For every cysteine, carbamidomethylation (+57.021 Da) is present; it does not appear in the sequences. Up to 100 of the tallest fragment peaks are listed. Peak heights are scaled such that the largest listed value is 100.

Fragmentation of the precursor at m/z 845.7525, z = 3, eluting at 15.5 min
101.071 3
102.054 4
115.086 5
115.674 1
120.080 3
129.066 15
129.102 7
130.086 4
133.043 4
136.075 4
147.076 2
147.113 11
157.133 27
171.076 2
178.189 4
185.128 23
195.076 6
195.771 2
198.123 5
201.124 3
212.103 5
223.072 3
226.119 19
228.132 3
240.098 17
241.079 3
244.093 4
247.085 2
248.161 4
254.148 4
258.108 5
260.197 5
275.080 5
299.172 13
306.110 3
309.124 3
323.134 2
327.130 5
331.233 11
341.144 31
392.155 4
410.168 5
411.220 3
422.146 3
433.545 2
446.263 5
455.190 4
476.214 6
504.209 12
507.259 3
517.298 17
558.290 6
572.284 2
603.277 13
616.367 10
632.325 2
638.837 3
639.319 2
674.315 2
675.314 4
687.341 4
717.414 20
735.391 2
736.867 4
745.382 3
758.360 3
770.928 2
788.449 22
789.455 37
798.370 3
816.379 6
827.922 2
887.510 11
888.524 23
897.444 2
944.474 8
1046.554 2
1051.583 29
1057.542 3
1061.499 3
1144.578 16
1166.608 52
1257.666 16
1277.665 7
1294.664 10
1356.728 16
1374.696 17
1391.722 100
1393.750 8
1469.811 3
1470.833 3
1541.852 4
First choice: EQSTCNFQAIVISLKEEFYTK 0.99
Modified residues: only the fixed ones
Formula: C113H175N27O37S
Precursor mass error: -0.2 ppm
Matched intensity: 19%
Bond coverage: 14 of 20
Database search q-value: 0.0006
Observed mass: 2534.236 Da
Peak labels: 101.071: immonium Q | 102.054: a1 | 120.080: immonium F | 129.102: y1-18 | 130.086: y1-17 | 133.043: immonium C(cam) | 136.075: immonium Y | 147.113: y1 | 240.098: b2-18 | 241.079: b2-17 | 248.161: y2 | 258.108: b2 | 327.130: b3-18 | 411.220: y3 | 558.290: y4 | 687.341: y5 | 770.928: y13(2+) | 798.370: y6-18 | 816.379: y6 | 944.474: y7 | 1057.542: y8 | 1144.578: y9 | 1257.666: y10 | 1356.728: y11 | 1469.811: y12

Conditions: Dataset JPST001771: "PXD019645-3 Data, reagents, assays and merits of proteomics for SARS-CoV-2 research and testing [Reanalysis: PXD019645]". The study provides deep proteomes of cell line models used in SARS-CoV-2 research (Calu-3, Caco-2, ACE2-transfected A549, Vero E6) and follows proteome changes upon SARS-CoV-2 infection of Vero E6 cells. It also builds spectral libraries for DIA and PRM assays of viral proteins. The sample: material: cells. The protein sample was treated with trypsin for digestion. For these measurements the instrument was Orbitrap Fusion Lumos.